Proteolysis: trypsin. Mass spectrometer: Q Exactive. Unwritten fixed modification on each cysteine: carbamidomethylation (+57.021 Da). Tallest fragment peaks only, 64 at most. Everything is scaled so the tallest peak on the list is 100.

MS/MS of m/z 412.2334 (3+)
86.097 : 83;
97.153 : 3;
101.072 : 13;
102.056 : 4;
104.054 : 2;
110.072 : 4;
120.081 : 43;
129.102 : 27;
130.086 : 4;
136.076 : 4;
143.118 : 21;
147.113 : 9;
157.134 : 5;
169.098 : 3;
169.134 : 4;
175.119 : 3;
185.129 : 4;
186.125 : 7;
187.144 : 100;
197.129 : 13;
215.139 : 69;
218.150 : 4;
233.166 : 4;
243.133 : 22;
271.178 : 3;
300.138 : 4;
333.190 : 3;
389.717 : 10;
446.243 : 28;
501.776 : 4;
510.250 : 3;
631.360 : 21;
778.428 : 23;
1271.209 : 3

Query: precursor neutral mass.
It is 1233.678 Da, since (m/z − 1.00728) × 3 gives that value.

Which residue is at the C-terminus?
Lysine [K].

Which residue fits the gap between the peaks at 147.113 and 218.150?
The peaks are 71.037 apart, matching alanine (A) with residue mass 71.037.

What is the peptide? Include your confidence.
TLEIFGKPMAK
Reliability: 0.99

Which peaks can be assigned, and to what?
- 86.097: Imm-L/I
- 102.056: Imm-E
- 104.054: Imm-M
- 120.081: Imm-F
- 129.102: y1-18
- 130.086: y1-17
- 147.113: y1
- 186.125: int(GK)
- 187.144: a2
- 197.129: b2-18
- 215.139: b2
- 218.150: y2
- 243.133: int(LE)
- 300.138: int(PMA)
- 333.190: int(FGK)
- 389.717: y7^2
- 446.243: y4
- 501.776: y9-18^2
- 631.360: y6
- 778.428: y7

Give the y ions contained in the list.
y1, y2, y4, y6 and y7.

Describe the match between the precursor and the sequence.
Calculated m/z: 412.2337; error: -0.6 ppm.

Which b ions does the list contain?
b2.

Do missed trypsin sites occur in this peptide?
It has none.